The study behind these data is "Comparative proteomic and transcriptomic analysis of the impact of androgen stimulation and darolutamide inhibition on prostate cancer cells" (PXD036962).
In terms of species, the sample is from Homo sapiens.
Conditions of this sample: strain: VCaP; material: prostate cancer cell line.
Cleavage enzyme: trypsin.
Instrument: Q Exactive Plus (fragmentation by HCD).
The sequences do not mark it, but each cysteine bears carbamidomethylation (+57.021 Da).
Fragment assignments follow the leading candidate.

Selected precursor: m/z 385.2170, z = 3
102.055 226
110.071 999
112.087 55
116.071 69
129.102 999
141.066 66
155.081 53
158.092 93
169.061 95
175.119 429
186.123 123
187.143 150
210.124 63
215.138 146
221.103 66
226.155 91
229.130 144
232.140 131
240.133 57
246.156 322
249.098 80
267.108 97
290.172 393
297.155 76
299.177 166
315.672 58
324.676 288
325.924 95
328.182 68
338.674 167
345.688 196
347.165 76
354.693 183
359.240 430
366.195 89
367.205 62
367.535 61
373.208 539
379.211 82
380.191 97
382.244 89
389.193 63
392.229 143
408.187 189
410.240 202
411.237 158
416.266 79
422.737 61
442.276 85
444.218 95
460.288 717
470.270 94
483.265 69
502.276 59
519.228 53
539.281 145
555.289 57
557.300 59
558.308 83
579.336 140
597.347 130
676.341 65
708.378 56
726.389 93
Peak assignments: y1 +R 175.119, y2 +A 246.156, y3 +L 359.240, y4 +T 460.288, y5 +H 597.347, y5++ 299.177, y6 +E 726.389, y1-NH3 158.092, y2-NH3 229.130, y4-H2O 442.276, y5-H2O 579.336, y5-H2O++ 290.172, y6-H2O 708.378, y6-H2O++ 354.693, y7-H2O++ 411.237, b2-H2O 169.061, b3-H2O 297.155, b4-H2O 410.240, b5-H2O 539.281, b6-H2O 676.341, b6-H2O++ 338.674, a1 102.055, precursor-H2O+++ 379.211, int. GK 186.123, int. TL-CO 187.143, int. TL 215.138, int. EH-H2O 249.098, int. EH 267.108, int. LEH 380.191, imm. H 110.071, imm. R-NH3 112.087
Potential peptides: {"EGKLEHTLAR": "confident"}
Modifications: none
Precursor error: +3.5 ppm
Intensity explained: 60%
Cleavages seen: 6 of 9
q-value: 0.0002
Order not fixed by the main ion series: E1-L4